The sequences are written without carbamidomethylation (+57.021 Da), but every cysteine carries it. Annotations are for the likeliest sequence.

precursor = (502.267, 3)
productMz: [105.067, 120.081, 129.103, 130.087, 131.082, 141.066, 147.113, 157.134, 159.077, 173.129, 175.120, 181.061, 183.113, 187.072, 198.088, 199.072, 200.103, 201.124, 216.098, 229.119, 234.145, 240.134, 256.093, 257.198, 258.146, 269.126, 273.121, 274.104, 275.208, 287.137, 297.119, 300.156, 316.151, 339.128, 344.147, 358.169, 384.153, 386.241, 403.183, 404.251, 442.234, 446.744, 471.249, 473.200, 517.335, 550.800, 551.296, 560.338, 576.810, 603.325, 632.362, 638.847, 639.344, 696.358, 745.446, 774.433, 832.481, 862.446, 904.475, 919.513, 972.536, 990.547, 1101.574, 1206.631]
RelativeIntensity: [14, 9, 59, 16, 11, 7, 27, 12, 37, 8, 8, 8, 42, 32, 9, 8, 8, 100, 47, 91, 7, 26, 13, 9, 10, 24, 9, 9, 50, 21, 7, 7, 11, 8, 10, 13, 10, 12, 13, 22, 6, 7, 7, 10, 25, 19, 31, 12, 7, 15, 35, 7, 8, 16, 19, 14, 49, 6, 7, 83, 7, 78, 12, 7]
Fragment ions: 147.113 y(1) +K, 275.208 y(2) +K, 404.251 y(3) +E, 517.335 y(4) +I, 632.362 y(5) +D, 745.446 y(6) +L, 832.481 y(7) +S, 919.513 y(8) +S, 990.547 y(9) +A, 603.325 y(11)(2+) +SQ, 638.847 y(12)(2+) +A, 696.358 y(13)(2+) +D, 229.119 b(2) +LD, 300.156 b(3) +A, 129.103 y(1)-18, 130.087 y(1)-17, 257.198 y(2)-18, 386.241 y(3)-18, 972.536 y(9)-18, 1101.574 y(10)-17, 550.800 y(10)-18(2+), 551.296 y(10)-17(2+), 201.124 a(2), 131.082 int. AS-28, 141.066 int. AS-18, 159.077 int. AS, 187.072 int. DA, 198.088 int. SQ-18, 200.103 int. QA, 216.098 int. SQ, 240.134 int. EK-18, 256.093 int. DAS-18, 258.146 int. EK, 269.126 int. ASQ-18, 274.104 int. DAS, 287.137 int. ASQ, 316.151 int. SLD, 403.183 int. SSLD, 471.249 int. LDIE, 639.344 y(12)(2+) 13C
Best hit: LDASQASSLDIEKK
Conf.: almost certain
Modified residues: none; Formula: C63H109N17O25; Theoretical neutral mass: 1503.7781 Da; Precursor neutral mass: 1503.779 Da; Residues the ladder does not order: S4-Q5

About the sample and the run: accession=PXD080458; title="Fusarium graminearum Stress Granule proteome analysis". This sample is of Fusarium graminearum origin. Recorded for this sample: extract: stress granule-enriched fraction. Protein cleavage by trypsin. Note that the instrument was Q Exactive.